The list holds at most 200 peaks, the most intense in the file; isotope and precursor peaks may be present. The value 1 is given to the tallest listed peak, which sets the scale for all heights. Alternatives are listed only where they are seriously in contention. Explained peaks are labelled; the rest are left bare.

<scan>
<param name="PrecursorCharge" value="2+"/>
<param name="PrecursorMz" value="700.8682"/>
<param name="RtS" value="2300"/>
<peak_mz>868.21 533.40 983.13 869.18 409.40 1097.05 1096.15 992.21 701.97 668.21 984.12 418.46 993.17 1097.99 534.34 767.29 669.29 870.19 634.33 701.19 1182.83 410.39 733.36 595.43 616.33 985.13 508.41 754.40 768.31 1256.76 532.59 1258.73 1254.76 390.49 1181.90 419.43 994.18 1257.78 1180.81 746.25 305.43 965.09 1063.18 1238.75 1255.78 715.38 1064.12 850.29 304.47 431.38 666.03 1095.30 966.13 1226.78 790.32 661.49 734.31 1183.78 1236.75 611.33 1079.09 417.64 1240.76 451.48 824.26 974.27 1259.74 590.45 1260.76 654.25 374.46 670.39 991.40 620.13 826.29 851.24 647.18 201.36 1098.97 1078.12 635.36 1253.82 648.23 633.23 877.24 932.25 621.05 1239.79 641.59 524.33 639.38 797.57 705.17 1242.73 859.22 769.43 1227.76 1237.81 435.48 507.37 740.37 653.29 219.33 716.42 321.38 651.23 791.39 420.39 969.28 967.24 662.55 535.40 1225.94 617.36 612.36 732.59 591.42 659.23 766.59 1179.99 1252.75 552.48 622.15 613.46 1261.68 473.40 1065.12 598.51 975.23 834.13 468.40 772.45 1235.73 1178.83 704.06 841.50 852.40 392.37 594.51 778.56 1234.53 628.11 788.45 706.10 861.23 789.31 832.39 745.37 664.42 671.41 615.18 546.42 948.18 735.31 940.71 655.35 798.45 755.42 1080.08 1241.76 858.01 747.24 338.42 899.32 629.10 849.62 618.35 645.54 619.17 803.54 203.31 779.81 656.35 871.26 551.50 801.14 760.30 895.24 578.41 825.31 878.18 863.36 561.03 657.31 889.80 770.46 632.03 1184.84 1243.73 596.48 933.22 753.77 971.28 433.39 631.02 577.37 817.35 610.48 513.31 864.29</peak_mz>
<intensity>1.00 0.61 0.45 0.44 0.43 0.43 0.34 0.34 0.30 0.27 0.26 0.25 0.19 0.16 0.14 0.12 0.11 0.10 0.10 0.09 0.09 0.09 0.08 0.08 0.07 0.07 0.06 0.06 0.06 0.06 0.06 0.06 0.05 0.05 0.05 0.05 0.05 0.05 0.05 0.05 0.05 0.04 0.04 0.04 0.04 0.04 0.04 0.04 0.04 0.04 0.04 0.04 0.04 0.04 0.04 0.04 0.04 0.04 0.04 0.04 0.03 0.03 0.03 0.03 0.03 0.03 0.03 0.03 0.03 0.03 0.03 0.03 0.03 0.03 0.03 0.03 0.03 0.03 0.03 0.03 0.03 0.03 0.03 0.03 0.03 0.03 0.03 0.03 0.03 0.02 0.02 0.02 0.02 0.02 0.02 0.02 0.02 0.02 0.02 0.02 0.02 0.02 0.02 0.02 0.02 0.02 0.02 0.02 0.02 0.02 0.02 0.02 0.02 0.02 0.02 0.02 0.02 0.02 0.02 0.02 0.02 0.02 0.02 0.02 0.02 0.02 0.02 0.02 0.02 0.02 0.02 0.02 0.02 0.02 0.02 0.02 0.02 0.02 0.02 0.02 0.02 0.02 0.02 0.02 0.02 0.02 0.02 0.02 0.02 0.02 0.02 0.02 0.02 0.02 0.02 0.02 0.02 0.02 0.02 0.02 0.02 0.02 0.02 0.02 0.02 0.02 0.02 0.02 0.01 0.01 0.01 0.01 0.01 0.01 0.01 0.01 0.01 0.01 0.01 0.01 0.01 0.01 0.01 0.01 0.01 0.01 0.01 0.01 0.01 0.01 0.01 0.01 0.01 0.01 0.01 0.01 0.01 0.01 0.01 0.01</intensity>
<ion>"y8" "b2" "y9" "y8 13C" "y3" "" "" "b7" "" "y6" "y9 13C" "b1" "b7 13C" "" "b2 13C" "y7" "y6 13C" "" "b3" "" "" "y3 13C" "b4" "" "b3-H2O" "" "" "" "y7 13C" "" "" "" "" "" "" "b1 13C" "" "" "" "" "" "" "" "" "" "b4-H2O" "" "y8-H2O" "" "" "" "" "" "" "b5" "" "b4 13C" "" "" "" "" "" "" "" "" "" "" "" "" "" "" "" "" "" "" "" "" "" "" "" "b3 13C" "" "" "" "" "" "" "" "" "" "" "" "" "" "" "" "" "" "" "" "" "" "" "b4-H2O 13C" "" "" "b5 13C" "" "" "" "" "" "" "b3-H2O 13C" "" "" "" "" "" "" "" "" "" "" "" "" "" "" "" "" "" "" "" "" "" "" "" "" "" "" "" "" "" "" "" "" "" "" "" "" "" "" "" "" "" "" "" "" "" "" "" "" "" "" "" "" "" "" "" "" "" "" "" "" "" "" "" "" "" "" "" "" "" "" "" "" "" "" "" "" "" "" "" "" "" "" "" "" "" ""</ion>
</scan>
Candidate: (itraq8)-LDTVGSDAYR
Conf.: near certain
Calculated mass: 1399.7250 Da
Precursor error: -2.3 ppm
Explained intensity: 48%
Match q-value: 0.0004
From protein: Prostaglandin F2 receptor negative regulator (Ptgfrn, Q62786)
Protein positions: 222-231

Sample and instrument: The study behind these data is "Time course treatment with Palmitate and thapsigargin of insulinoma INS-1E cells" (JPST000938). The biological material was derived from Rattus rattus. Sample details: material: INS-1E insulinoma cells; strain: INS-1E. enzyme=trypsin. Mass spectrometer: LTQ Orbitrap Velos. Fragmentation method: CID. The fragment scans are low resolution (about ±0.5 m/z).